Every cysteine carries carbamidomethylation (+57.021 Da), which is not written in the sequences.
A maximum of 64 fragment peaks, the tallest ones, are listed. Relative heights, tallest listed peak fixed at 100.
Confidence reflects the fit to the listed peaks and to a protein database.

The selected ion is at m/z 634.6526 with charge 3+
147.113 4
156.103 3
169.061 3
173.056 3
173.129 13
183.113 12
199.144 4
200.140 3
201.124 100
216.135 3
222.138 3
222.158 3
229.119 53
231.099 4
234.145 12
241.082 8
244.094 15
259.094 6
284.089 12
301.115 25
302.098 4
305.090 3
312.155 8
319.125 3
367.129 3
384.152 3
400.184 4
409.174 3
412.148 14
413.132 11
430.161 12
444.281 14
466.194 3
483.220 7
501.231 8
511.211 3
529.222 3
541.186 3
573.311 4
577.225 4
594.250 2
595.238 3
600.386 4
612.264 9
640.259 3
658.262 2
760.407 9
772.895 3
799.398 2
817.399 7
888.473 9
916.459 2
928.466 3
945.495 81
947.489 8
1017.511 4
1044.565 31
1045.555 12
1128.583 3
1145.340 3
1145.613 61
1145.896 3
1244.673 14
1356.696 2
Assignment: VEEGDQVTVGQCRPLSK, 99%
Elemental formula: C78H132N24O29S | Precursor error: +2.5 ppm | Share of listed intensity explained: 74% | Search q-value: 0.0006 | From protein: Small ribosomal subunit protein uS17 N-terminal domain-containing protein (SMACR_02834, A0A8S8ZVD6) | Organism: Sordaria macrospora
What each peak is:
147.113 y1
234.145 y2
444.281 y4
600.386 y5
760.407 y6
888.473 y7
945.495 y8
1044.565 y9
1145.613 y10
573.311 y10²⁺
1244.673 y11
772.895 y14²⁺
229.119 b2
658.262 b6
216.135 y2-H2O
928.466 y8-NH3
1128.583 y10-NH3
640.259 b6-H2O
201.124 a2
173.056 internal GD
231.099 internal EE-CO
241.082 internal EE-H2O
244.094 internal DQ
259.094 internal EE
284.089 internal EGD-H2O
301.115 internal GDQ
302.098 internal EGD
400.184 internal GDQV
430.161 internal EGDQ

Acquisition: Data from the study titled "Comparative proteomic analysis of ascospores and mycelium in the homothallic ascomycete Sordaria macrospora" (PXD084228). The sample analysed here came from Sordaria macrospora. The proteins had been digested by trypsin. The measurements used Q Exactive HF as the mass spectrometer and HCD for fragmentation.